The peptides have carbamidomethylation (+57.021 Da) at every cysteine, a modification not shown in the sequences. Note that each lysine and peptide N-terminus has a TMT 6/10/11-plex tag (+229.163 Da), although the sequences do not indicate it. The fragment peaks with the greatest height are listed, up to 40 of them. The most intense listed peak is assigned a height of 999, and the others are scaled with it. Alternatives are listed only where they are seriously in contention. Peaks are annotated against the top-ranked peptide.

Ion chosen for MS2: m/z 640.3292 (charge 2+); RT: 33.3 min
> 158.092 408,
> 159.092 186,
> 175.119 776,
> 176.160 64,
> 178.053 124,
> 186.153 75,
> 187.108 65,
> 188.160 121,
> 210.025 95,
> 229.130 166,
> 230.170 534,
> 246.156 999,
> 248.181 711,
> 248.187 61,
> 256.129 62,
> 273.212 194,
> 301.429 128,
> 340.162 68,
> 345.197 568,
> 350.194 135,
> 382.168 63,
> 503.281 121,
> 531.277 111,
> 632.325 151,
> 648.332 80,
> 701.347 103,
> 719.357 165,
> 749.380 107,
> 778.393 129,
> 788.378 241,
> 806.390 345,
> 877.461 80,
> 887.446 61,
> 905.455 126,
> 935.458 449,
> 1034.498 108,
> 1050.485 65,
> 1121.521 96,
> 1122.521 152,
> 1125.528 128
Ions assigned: y1 +R = 175.12, y2 +A = 246.16, y6 = 648.33, y7 +T = 749.38, y8 +W = 935.46, b1 +D = 345.20, b2 +W = 531.28, b3 +T = 632.33, b4 +S = 719.36, b5 +S = 806.39, b6 +V = 905.46, b7 +E = 1034.50, y1-NH3 = 158.09, y2-NH3 = 229.13, b4-H2O = 701.35, b5-H2O = 788.38, b6-H2O = 887.45, a2 = 503.28, a5 = 778.39, a6 = 877.46, int SV = 187.11, W immonium = 159.09, cleaved tag = 230.17
Peptide: DWTSSVEAR, probability 99%
Molecular formula: C52[13C]4H87N14[15N]O19 | Precursor mass error: +2.4 ppm | Explained intensity: 72% | Bonds covered: 8 of 8 | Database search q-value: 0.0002 | Taxon: Mus musculus | Neutral mass: 1278.644 Da

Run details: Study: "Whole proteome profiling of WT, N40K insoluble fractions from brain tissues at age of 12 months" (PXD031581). Biological source: Mus musculus. Sample details: run type: fraction series; material: hippocampus; time: 12 months of age; extract: RIPA-insoluble fraction (8 M urea, 2% SDS); tmt mix: wild type and N40K transgenic; fraction: 36. The peptides come from proteins digested with trypsin. The instrument in this experiment was Q Exactive HF; ions were fragmented by HCD.